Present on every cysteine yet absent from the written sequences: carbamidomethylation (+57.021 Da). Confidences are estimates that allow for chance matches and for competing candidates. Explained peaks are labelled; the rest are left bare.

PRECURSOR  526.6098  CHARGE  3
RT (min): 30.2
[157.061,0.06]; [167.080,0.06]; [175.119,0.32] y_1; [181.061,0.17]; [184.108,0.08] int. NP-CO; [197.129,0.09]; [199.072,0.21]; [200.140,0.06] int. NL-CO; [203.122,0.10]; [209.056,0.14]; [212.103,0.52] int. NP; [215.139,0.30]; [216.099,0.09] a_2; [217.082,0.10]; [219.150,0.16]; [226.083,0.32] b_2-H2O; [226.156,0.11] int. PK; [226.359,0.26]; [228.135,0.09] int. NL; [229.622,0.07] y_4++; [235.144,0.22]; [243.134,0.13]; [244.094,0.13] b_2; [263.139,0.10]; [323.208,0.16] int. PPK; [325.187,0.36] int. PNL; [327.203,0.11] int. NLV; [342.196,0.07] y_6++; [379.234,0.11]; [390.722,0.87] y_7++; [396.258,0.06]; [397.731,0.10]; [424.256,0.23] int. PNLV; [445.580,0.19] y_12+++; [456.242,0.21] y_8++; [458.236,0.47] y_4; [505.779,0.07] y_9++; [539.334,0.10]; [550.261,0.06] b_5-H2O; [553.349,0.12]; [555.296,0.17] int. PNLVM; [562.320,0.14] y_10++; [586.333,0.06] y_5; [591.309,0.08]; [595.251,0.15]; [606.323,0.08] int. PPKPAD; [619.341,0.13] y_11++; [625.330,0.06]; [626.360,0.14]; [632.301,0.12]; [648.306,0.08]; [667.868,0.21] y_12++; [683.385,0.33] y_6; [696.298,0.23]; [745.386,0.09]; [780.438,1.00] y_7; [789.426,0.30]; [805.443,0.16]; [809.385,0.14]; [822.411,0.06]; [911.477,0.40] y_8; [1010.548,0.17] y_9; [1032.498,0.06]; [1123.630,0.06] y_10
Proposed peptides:
1) ENPNLVMPPKPADR: 99%
Modifications: none; Formula: C68H112N20O21S; Calculated mass: 1576.8032 Da; Share of listed intensity explained: 63%; Protein: Protein flightless-1 homolog (FLII, Q13045); Residues: 372-385; Order taken from the database: E1-N2, P11-D13

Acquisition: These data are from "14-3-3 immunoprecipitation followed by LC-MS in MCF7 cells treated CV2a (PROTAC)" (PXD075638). Taxonomy: Homo sapiens. Experimental condition: strain: MCF7; material: cells; extract: pan-14-3-3 immunoprecipitation. Proteolysis: trypsin. Mass spectrometer: Orbitrap Exploris 480. Fragmentation method: HCD.